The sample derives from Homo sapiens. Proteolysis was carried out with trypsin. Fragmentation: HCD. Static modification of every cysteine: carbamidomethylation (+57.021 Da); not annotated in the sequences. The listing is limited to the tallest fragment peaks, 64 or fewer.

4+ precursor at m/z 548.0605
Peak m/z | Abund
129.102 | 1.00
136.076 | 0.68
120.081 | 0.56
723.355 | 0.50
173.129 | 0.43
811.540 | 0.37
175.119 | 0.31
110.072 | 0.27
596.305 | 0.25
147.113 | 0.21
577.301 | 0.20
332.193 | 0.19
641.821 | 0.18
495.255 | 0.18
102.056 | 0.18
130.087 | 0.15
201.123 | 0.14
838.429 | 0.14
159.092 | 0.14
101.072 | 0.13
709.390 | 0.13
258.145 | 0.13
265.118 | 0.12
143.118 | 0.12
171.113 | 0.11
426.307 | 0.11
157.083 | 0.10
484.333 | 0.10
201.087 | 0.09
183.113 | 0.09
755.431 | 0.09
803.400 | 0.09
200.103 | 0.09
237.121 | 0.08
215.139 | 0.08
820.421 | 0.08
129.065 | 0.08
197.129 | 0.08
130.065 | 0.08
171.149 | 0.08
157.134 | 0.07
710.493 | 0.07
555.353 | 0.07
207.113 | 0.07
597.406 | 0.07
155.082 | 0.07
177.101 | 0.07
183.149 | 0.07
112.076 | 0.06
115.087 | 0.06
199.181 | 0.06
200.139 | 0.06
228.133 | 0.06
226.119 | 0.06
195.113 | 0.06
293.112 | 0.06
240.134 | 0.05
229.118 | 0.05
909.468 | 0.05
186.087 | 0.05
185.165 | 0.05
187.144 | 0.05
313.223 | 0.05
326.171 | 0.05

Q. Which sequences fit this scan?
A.
#1 KALIEAEKVAQVAEITYGQK - near certain, 99%

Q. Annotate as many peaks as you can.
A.
m/z 147.113: y1
m/z 332.193: y3
m/z 495.255: y4
m/z 596.305: y5
m/z 709.390: y6
m/z 838.429: y7
m/z 909.468: y8
m/z 200.139: b2
m/z 313.223: b3
m/z 426.307: b4
m/z 555.353: b5
m/z 755.431: b7
m/z 129.102: y1-H2O
m/z 130.087: y1-NH3
m/z 258.145: y2-NH3
m/z 820.421: y7-H2O
m/z 183.113: b2-NH3
m/z 101.072: Imm-Q
m/z 102.056: Imm-E
m/z 136.076: Imm-Y

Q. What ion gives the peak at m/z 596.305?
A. The ion y5 gives the peak at m/z 596.305; it corresponds to the last 5 residues (TYGQK), charge 1+.